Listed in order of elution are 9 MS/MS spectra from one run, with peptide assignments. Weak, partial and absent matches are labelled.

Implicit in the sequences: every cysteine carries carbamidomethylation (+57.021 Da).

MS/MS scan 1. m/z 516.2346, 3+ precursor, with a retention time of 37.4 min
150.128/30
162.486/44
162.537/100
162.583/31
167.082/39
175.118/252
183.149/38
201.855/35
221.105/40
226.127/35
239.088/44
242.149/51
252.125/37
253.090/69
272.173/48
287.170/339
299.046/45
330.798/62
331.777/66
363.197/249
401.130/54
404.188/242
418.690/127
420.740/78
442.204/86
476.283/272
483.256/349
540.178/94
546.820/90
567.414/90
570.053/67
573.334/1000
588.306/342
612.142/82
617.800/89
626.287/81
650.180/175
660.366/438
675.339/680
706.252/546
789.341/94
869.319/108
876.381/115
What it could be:
- RS[+79.9663]SEPSYSPISTR (confidence 0.55)
- RSS[+79.9663]EPSYSPISTR (confidence 0.40)
The doubt is over which residue is modified.
Fragment assignments (top candidate): 175.118 (y1) | 226.127 (b2-H3PO4) | 287.170 (y5²⁺) | 363.197 (y3) | 442.204 (b4-H3PO4) | 476.283 (y4) | 540.178 (b4) | 573.334 (y5) | 626.287 (b6-H3PO4) | 660.366 (y6) | 706.252 (b6-H2O) | 869.319 (b7-H2O) | 876.381 (b8-H3PO4)

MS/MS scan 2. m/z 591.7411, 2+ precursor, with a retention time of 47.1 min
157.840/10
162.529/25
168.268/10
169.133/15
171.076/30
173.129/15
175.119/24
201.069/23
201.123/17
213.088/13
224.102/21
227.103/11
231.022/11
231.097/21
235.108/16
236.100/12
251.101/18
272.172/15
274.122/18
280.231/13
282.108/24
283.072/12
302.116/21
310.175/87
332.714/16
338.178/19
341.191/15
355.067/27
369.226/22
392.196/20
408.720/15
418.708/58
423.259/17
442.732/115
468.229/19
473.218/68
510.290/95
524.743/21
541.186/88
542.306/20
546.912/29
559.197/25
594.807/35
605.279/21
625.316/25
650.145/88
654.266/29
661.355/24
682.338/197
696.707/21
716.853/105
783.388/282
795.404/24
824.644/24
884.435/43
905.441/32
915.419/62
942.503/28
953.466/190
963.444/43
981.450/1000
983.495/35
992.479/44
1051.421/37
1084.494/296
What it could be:
- MS[+79.9663]TTGDSLYK (confidence 0.99)
Intensity explained: 27%
Fragment assignments: 201.069 (b2-H3PO4) | 302.116 (b3-H3PO4) | 310.175 (y2) | 392.196 (y7²⁺) | 423.259 (y3) | 510.290 (y4) | 625.316 (y5) | 682.338 (y6) | 783.388 (y7) | 884.435 (y8) | 953.466 (y9-H3PO4) | 1051.421 (y9)

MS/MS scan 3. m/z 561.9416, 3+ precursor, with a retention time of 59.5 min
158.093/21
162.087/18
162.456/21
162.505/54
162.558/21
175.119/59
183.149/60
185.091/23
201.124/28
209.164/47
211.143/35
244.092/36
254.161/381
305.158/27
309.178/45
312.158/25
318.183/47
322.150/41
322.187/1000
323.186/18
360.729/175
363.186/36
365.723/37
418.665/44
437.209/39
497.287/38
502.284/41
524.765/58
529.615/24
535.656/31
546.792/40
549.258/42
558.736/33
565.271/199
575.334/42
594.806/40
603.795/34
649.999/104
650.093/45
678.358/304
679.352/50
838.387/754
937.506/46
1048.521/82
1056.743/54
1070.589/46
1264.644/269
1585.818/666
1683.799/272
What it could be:
- RPS[+79.9663]KSPLCLQDFR (confidence 0.65)
- RPSKS[+79.9663]PLCLQDFR (confidence 0.35)
The doubt is over which residue is modified.
Fragment assignments (top candidate): 158.093 (y1-NH3) | 175.119 (y1) | 183.149 (internal-PL-CO) | 185.091 (internal-SP) | 211.143 (internal-PL) | 244.092 (internal-QD) | 254.161 (b2) | 305.158 (y2-NH3) | 318.183 (b6-H3PO4²⁺) | 322.187 (y2) | 323.186 (b3-H3PO4) | 437.209 (y3) | 524.765 (y8²⁺) | 549.258 (b4) | 565.271 (y4) | 678.358 (y5) | 838.387 (y6) | 1048.521 (y8) | 1264.644 (b11-H3PO4) | 1683.799 (prec)

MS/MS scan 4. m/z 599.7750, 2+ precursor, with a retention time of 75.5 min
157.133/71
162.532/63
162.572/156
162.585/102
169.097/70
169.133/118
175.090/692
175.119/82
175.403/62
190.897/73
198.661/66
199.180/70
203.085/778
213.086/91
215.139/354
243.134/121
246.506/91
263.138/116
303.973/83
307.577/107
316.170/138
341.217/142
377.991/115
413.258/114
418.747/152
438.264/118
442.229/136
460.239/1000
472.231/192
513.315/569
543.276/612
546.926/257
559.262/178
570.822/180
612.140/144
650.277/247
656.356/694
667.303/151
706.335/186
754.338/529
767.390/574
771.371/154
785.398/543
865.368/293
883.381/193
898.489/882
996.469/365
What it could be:
- MAIELT[+79.9663]PTDK (confidence 0.95)
Intensity explained: 60%
Fragment assignments: 175.090 (a2) | 203.085 (b2) | 215.139 (internal-IE-CO) | 243.134 (internal-IE) | 316.170 (b3) | 442.229 (y4-H2O) | 460.239 (y4) | 543.276 (y5-H3PO4) | 656.356 (y6-H3PO4) | 754.338 (y6) | 785.398 (y7-H3PO4) | 865.368 (y7-H2O) | 883.381 (y7) | 898.489 (y8-H3PO4) | 996.469 (y8)

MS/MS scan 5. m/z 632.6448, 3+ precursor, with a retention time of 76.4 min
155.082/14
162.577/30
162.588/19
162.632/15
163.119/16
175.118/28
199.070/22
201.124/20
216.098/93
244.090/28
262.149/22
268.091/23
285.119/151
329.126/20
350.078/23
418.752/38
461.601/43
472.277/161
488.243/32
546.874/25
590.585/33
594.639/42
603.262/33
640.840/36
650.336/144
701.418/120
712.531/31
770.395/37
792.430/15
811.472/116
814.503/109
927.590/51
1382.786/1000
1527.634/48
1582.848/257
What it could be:
- SQS[+79.9663]MPGTEALLTKPVEK (confidence 0.85)
Intensity explained: 68%
Fragment assignments: 155.082 (internal-PG) | 199.070 (b2-NH3) | 216.098 (b2) | 285.119 (b3-H3PO4) | 472.277 (y4) | 701.418 (y6) | 814.503 (y7) | 927.590 (y8) | 1382.786 (y13) | 1582.848 (y15-H3PO4)

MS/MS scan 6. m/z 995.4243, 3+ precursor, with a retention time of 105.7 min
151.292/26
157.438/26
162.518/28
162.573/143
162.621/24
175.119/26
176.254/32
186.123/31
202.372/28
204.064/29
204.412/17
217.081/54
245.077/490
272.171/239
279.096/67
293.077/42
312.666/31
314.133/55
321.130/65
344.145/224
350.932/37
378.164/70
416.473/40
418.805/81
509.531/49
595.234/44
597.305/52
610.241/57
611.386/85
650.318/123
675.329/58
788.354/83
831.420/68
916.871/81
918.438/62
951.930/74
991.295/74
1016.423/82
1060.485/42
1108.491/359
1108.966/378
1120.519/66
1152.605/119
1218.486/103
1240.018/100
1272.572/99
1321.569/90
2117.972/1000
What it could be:
- DEVYDFPTDVQGESALSDSPHQQS[+79.9663]PR (confidence 0.90)
Intensity explained: 58%
Fragment assignments: 175.119 (y1) | 217.081 (a2) | 245.077 (b2) | 272.171 (y2) | 279.096 (internal-YD) | 314.133 (internal-PTD) | 344.145 (b3) | 378.164 (internal-VYD) | 597.305 (y5-H3PO4) | 831.420 (y7-H3PO4) | 951.930 (y17²⁺) | 1016.423 (y8) | 1108.491 (y20²⁺) | 1120.519 (y10-H3PO4) | 1218.486 (y10) | 2117.972 (y20-H3PO4)

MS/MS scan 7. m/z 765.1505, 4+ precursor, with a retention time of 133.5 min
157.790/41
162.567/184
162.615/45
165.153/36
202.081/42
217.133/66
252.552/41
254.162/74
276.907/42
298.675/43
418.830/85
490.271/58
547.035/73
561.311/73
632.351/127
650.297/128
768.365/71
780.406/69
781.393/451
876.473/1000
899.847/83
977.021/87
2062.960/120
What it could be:
- KVGAFVNKPTTQVTTTS[+79.9663]LDLPFAAFAPR (confidence 0.20)
- KVGAFVNKPTTQVT[+79.9663]TTSLDLPFAAFAPR (confidence 0.10)
- KVGAFVNKPTTQVTTT[+79.9663]SLDLPFAAFAPR (confidence 0.10)
- KVGAFVNKPTTQVTT[+79.9663]TSLDLPFAAFAPR (confidence 0.10)
The doubt is over which residue is modified.
Fragment assignments (top candidate): 254.162 (y2-H2O) | 490.271 (y4) | 561.311 (y5) | 632.351 (y6) | 781.393 (y21³⁺) | 876.473 (y8)

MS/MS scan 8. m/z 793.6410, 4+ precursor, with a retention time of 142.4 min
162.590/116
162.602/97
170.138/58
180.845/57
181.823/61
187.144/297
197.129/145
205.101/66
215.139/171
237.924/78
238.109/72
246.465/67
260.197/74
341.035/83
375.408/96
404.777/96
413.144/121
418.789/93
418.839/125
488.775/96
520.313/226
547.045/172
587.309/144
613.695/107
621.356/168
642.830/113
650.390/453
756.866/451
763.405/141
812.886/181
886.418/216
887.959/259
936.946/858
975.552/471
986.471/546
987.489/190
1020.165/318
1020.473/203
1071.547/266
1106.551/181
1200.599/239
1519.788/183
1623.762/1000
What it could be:
- ITELDKELEEVTMQLQDT[+79.9663]PEKTPYIK (confidence 0.90)
Intensity explained: 64%
Fragment assignments: 187.144 (a2) | 197.129 (b2-H2O) | 215.139 (b2) | 260.197 (y2) | 520.313 (y4) | 587.309 (y10-H3PO4²⁺) | 621.356 (y5) | 756.866 (y12²⁺) | 886.418 (y14²⁺) | 887.959 (y15-H3PO4²⁺) | 936.946 (y15²⁺) | 975.552 (y8) | 986.471 (y16²⁺) | 1020.165 (y25³⁺) | 1071.547 (b9) | 1200.599 (b10) | 1623.762 (y13-NH3)

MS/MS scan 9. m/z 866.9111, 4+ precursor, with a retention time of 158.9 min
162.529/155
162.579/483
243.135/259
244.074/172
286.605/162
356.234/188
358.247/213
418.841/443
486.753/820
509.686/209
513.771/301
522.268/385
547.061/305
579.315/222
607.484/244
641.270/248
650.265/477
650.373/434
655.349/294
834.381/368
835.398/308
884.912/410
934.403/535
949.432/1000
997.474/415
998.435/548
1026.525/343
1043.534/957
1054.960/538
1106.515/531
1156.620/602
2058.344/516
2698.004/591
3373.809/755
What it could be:
- QTLQSATIEAIEAIETDEDGEAIRGFS[+79.9663]PQHK (confidence 0.55)
Fragment assignments: 834.381 (y15-H3PO4²⁺) | 884.912 (y16-H3PO4²⁺) | 949.432 (y17-H3PO4²⁺) | 998.435 (y17²⁺) | 1026.525 (b10-NH3) | 1043.534 (b10) | 1054.960 (y18²⁺) | 1156.620 (b11)

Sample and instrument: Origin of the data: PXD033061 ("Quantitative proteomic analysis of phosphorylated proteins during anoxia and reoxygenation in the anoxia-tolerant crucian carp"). Taxon: Carassius carassius. Sample conditions: material: brain; extract: phosphopeptides (TiO2 enrichment). The digesting enzyme was trypsin. What were the spectra measured on? Q Exactive.